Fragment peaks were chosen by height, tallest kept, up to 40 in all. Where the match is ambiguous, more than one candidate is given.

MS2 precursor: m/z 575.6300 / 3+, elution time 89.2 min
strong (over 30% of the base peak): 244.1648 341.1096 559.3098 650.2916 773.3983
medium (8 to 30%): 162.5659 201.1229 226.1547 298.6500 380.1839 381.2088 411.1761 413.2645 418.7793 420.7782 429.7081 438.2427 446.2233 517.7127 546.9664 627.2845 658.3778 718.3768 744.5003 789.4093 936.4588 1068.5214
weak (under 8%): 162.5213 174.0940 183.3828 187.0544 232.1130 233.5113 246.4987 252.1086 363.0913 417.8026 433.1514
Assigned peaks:
244.1648  y2
446.2233  y4
559.3098  y5
658.3778  y6
773.3983  y7
936.4588  y8
718.3768  b6
789.4093  b7
226.1547  y2-H2O
201.1229  internal LS
ID: FKEIAEAYDVLSDPK
Conf.: firm, 99%
Modifications: none
Formula: C79H121N17O26
Precursor mass error: +0.8 ppm
Backbone bonds with an ion: 7 of 14
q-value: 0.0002
Observed mass: 1723.868 Da
Order not fixed by the main ion series: F1-E6, S12-D13, P14-K15

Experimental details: Material from Carassius carassius was analysed. Sample details: material: brain; extract: phosphopeptides (TiO2 enrichment). The proteins had been digested by trypsin. Acquisition was done on Q Exactive.